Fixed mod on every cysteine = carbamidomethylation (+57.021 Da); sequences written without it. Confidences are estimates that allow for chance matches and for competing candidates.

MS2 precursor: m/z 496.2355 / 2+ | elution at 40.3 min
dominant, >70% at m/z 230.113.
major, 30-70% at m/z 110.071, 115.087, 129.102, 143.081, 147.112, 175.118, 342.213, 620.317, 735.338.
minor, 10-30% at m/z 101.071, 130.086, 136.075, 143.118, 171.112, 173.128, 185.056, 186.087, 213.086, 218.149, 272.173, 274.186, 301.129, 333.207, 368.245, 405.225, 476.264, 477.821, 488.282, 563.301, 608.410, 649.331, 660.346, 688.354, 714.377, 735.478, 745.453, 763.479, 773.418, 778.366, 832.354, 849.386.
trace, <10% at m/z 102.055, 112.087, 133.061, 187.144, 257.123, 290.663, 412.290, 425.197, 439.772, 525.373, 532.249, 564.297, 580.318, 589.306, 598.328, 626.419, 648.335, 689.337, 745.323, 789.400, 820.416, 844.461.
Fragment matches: imm(R-NH3) = 112.087, a2 = 115.087, b2 = 143.081, y1 = 175.118, b3 = 257.123, y2 = 274.186, y3 = 405.225, y8^2 = 425.197, y4 = 476.264, y5 = 563.301, y6 = 620.317, y7 = 735.338, y8-NH3 = 832.354, y8 = 849.386
Rank 1: AANN[Deamidated]GSAMVR 99%
PTMs: deamidation on N4
Calculated mass: 990.4553 Da
Precursor mass error: +1.2 ppm
Intensity explained: 33%
Organism: Homo sapiens
Precursor neutral mass: 990.456 Da
Stretches of unproven order: none

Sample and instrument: In terms of species, the sample is from Homo sapiens. Sample conditions: strain: primary erythroid progenitor (CFU-E) cells; material: whole cell lysate; clinical group: healthy donor; treatment: unstimulated, growth factor deprived; method: label-free LC-MS/MS, Q Exactive. For digestion, trypsin was used. The method of fragmentation was HCD.